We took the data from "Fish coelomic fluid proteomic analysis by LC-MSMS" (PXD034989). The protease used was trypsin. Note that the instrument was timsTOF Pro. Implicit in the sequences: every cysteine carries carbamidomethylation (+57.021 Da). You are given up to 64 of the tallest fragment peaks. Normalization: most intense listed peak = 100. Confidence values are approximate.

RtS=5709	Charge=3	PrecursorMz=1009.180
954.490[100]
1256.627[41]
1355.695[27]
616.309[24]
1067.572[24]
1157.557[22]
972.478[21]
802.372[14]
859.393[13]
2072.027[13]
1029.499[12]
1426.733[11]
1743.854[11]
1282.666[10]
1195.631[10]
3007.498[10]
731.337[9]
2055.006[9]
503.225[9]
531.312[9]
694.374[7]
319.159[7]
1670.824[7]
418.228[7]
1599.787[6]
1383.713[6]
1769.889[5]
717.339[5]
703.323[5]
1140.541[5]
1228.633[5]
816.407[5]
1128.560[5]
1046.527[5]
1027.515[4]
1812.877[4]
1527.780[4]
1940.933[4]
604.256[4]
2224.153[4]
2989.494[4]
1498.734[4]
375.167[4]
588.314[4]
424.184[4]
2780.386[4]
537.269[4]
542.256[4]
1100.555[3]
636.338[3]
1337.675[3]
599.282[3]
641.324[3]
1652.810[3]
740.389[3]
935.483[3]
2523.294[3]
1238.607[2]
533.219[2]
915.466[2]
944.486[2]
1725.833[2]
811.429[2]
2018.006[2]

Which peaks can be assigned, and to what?
mz,ion
319.159,y3 +GDK
418.228,y4 +V
531.312,y5 +L
694.374,y6 +Y
954.490,y8 +PY
1067.572,y9 +I
1195.631,y10 +Q
1282.666,y11 +S
1383.713,y12 +T
1498.734,y13 +D
1599.787,y14 +T
1670.824,y15 +A
1769.889,y16 +V
1027.515,y19²⁺ +GQV
2224.153,y21 +GL
2523.294,y24 +IDA
375.167,b3 +NLM[Oxidation]
503.225,b4 +Q
616.309,b5 +I
731.337,b6 +D
802.372,b7 +A
859.393,b8 +G
972.478,b9 +L
1029.499,b10 +G
1157.557,b11 +Q
1256.627,b12 +V
1355.695,b13 +V
1426.733,b14 +A
1527.780,b15 +T
1743.854,b17 +DT
2072.027,b20 +SQI
1652.810,y15-H2O
2780.386,y26-H2O
599.282,b5-NH3
1140.541,b11-NH3
1238.607,b12-H2O
1337.675,b13-H2O
1725.833,b17-H2O
1812.877,b18-H2O
1940.933,b19-H2O
2055.006,b20-NH3
588.314,a5
944.486,a9
1228.633,a12
424.184,PYY internal
537.269,IPYY internal
636.338,PYYLV internal

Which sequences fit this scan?
NLM[Oxidation]QIDAGLGQVVATDTSQIPYYLVGDK (99%)

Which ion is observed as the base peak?
You are looking at y8 at m/z 954.490, which corresponds to the last 8 residues (PYYLVGDK), charge 1+.